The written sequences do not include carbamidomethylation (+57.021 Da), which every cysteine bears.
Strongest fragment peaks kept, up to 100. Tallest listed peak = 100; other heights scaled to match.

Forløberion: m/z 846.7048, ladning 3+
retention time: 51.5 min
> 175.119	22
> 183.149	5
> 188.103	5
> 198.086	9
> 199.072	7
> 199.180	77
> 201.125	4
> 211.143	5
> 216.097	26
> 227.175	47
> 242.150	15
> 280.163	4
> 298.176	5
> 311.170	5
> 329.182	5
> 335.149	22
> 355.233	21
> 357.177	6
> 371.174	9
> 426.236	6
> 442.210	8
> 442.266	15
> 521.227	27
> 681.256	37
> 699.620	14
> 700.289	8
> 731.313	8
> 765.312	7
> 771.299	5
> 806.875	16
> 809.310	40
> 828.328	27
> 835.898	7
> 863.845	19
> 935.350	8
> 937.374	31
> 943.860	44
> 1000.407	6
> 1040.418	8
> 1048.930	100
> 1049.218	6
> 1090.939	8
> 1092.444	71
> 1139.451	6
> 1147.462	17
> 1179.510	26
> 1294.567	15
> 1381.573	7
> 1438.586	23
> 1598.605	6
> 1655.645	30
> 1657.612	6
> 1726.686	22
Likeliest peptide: LLQSPLCAGCGSDK[GG]QQCWCR
Confidence in the match: near certain, 99%
Intensity explained: 87% | Cleavages seen: 16 of 19 | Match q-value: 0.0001 | Neutral mass: 2537.093 Da
Fragment assignments: 175.12 is y1; 183.15 is int(PL-CO); 188.10 is int(QS-CO); 198.09 is int(QS-H2O); 199.18 is a2; 211.14 is int(PL); 216.10 is int(QS); 227.18 is b2; 242.15 is int(LQ); 280.16 is int(SPL-H2O); 298.18 is int(SPL); 311.17 is int(LQS-H2O); 329.18 is int(LQS); 335.15 is y2; 355.23 is b3; 371.17 is int(PLC); 426.24 is int(LQSP); 442.21 is int(PLCA); 442.27 is b4; 521.23 is y3; 681.26 is y4; 809.31 is y5; 828.33 is y12^2+; 863.85 is y13^2+; 935.35 is y14-NH3^2+; 937.37 is y6; 943.86 is y14^2+; 1000.41 is y15^2+; 1040.42 is y16-NH3^2+; 1048.93 is y16^2+; 1092.44 is y17^2+; 1147.46 is y18-H2O^2+; 1179.51 is y7; 1381.57 is y9; 1438.59 is y10; 1655.65 is y12; 1726.69 is y13

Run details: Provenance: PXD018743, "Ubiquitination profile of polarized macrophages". Sample species: Mus musculus. Experimental condition: material: macrophages; treatment: lipopolysaccharide; extract: K-ε-GG ubiquitin remnant peptide enrichment. Digestion was done with trypsin. Peptides were fragmented with HCD and the spectra were recorded on Q Exactive.